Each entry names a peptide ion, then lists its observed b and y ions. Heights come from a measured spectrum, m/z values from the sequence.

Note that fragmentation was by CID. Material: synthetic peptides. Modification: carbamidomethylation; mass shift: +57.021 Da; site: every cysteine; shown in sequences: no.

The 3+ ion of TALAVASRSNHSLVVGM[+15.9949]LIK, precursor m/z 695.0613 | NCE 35
260.197/4% (y2),
286.176/11% (b3),
357.213/13% (b4),
373.281/7% (y3),
429.246/4% (b9^2),
456.282/9% (b5),
486.267/4% (b10^2),
520.316/4% (y4),
527.319/7% (b6),
554.797/51% (b11^2),
556.828/18% (y10^2),
577.338/33% (y5),
598.313/78% (b12^2),
613.850/11% (y11^2),
614.351/18% (b7),
654.855/44% (b13^2),
657.366/13% (y12^2),
676.406/100% (y6),
704.389/29% (b14^2),
735.417/7% (y13^2),
753.923/29% (b15^2),
770.452/13% (b8),
775.475/44% (y7),
778.932/20% (y14^2),
782.434/31% (b16^2),
814.451/76% (y15^2),
855.951/44% (b17^2),
857.484/18% (b9),
863.985/71% (y16^2),
888.559/40% (y8),
899.504/71% (y17^2),
912.493/31% (b18^2),
956.046/44% (y18^2),
969.035/49% (b19^2),
971.527/20% (b10),
975.591/24% (y9),
991.564/4% (y19^2),
1112.650/2% (y10)

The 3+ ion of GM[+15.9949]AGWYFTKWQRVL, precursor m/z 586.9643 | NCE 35
205.064/4% (b2),
276.101/3% (b3),
387.271/1% (y3),
415.256/1% (y6^2),
465.780/2% (y7^2),
515.330/2% (y4),
519.202/3% (b5),
539.314/6% (y8^2),
620.846/9% (y9^2),
622.781/1% (b10^2),
682.265/1% (b6),
701.409/4% (y5),
713.885/6% (y10^2),
742.396/41% (y11^2),
777.914/100% (y12^2),
814.396/4% (b13^2)

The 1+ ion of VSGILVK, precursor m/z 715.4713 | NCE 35
244.129/3% (b3),
246.181/9% (y2),
357.213/25% (b4),
359.265/29% (y3),
470.297/100% (b5),
472.349/4% (y4),
529.371/15% (y5),
569.366/45% (b6),
616.403/18% (y6)

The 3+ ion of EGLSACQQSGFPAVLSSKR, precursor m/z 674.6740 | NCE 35
295.685/3% (y5^2),
300.155/2% (b3),
345.219/2% (y6^2),
390.246/1% (y3),
429.264/16% (y8^2),
458.225/4% (b5),
477.278/5% (y4),
502.798/2% (y9^2),
531.309/10% (y10^2),
574.825/52% (y11^2),
590.362/3% (y5),
618.255/3% (b6),
638.854/28% (y12^2),
689.430/1% (y6),
702.883/18% (y13^2),
760.468/1% (y7),
782.899/100% (y14^2),
818.417/48% (y15^2),
857.520/5% (y8),
861.933/47% (y16^2),
918.475/4% (y17^2),
1148.642/2% (y11),
1165.494/2% (b11)

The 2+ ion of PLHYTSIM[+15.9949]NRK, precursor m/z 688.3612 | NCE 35
348.203/14% (b3),
417.257/2% (y3),
511.266/11% (b4),
514.763/2% (y8^2),
564.292/5% (y4),
583.293/100% (y9^2),
612.314/11% (b5),
615.308/16% (b10^2),
639.835/14% (y10^2),
677.376/7% (y5),
699.346/2% (b6),
764.408/16% (y6),
865.456/39% (y7),
1028.519/36% (y8),
1165.578/7% (y9)

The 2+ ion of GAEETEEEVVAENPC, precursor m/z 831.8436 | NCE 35
276.101/20% (y2),
390.144/20% (y3),
488.199/2% (b5),
519.187/6% (y4),
590.224/71% (y5),
617.241/3% (b6),
689.292/37% (y6),
746.284/7% (b7),
788.361/16% (y7),
875.326/9% (b8),
917.403/5% (y8),
974.395/41% (b9),
1046.446/7% (y9),
1073.463/100% (b10),
1144.500/14% (b11),
1175.489/2% (y10),
1273.543/39% (b12),
1276.536/3% (y11),
1387.586/14% (b13)

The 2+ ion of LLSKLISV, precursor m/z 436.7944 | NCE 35
205.118/13% (y2),
227.175/31% (b2),
314.207/2% (b3),
318.202/1% (y3),
378.255/2% (b7^2),
555.386/2% (b5),
559.381/2% (y5),
646.413/100% (y6),
668.471/19% (b6),
755.503/8% (b7),
759.497/4% (y7)

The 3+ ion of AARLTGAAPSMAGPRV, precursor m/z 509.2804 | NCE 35
315.673/2% (y6^2),
321.190/2% (b7^2),
356.709/18% (b8^2),
371.240/11% (y3),
405.235/7% (b9^2),
407.716/100% (y8^2),
428.262/57% (y4),
443.234/9% (y9^2),
448.751/11% (b10^2),
478.753/3% (y10^2),
499.299/27% (y5),
514.271/5% (b11^2),
549.790/68% (b12^2),
570.336/2% (b6),
578.301/15% (b13^2),
614.329/2% (y13^2),
630.339/7% (y6),
641.373/11% (b7),
704.878/8% (b15^2),
712.410/68% (b8),
717.371/4% (y7),
727.898/4% (y15^2),
814.424/16% (y8),
896.495/2% (b10)

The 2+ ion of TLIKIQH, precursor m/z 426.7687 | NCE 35
156.077/23% (y1),
215.139/37% (b2),
284.135/3% (y2),
319.703/29% (y5^2),
328.223/6% (b3),
376.245/12% (y6^2),
397.219/15% (y3),
456.318/2% (b4),
525.314/38% (y4),
569.402/5% (b5),
638.398/100% (y5),
697.461/23% (b6),
751.482/1% (y6)

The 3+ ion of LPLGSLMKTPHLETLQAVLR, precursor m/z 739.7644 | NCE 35
211.144/2% (b2),
288.203/2% (y2),
324.228/4% (b3),
381.250/7% (b4),
387.271/4% (y3),
458.309/9% (y4),
468.282/7% (b5),
581.366/11% (b6),
586.367/25% (y5),
588.334/30% (b11^2),
590.346/20% (y10^2),
638.872/36% (y11^2),
644.876/21% (b12^2),
689.396/25% (y12^2),
699.451/18% (y6),
709.397/27% (b13^2),
712.406/12% (b7),
753.444/14% (y13^2),
759.921/14% (b14^2),
800.499/30% (y7),
816.463/14% (b15^2),
818.964/45% (y14^2),
840.501/12% (b8),
875.506/30% (y15^2),
880.492/9% (b16^2),
916.011/5% (b17^2),
919.022/29% (y16^2),
929.541/48% (y8),
941.549/9% (b9),
947.533/100% (y17^2),
965.545/16% (b18^2),
1004.075/89% (y18^2),
1022.087/7% (b19^2),
1038.602/2% (b10),
1042.625/36% (y9),
1052.601/14% (y19^2),
1175.661/4% (b11),
1179.684/4% (y10),
1276.737/18% (y11),
1377.785/5% (y12)

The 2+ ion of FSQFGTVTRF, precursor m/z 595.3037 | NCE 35
235.108/5% (b2),
322.187/12% (y2),
363.166/17% (b3),
423.235/33% (y3),
478.253/21% (y8^2),
510.235/24% (b4),
512.764/100% (b9^2),
522.303/83% (y4),
567.256/12% (b5),
623.351/19% (y5),
668.304/10% (b6),
680.373/69% (y6),
767.372/5% (b7),
827.441/48% (y7),
868.420/2% (b8),
955.500/7% (y8),
1024.521/7% (b9),
1042.532/5% (y9)